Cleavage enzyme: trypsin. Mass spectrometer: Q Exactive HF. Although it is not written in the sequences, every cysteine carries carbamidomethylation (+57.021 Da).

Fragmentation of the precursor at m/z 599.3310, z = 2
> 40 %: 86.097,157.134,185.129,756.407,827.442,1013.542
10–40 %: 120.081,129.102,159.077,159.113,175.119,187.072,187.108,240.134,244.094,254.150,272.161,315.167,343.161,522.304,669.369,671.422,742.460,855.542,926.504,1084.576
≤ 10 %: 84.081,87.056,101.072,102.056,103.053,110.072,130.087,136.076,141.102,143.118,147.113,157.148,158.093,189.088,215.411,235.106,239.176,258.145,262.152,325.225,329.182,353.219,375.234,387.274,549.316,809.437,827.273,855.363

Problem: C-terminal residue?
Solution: R, arginine.

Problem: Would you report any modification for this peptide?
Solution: No, there is none to report.

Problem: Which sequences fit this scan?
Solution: IASVASFFISR
Confidence: 90%

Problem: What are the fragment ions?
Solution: 86.097 imm(L/I), 120.081 imm(F), 157.134 a2, 158.093 y1-NH3, 159.077 AS internal, 159.113 SV-CO internal, 175.119 y1, 185.129 b2, 187.108 SV internal, 235.106 SF internal, 240.134 ASV-H2O internal, 254.150 b3-H2O, 258.145 ASV internal, 262.152 y2, 272.161 b3, 329.182 ASVA internal, 353.219 b4-H2O, 375.234 y3, 522.304 y4, 669.369 y5, 756.407 y6, 809.437 y7-H2O, 827.442 y7, 926.504 y8, 1013.542 y9, 1084.576 y10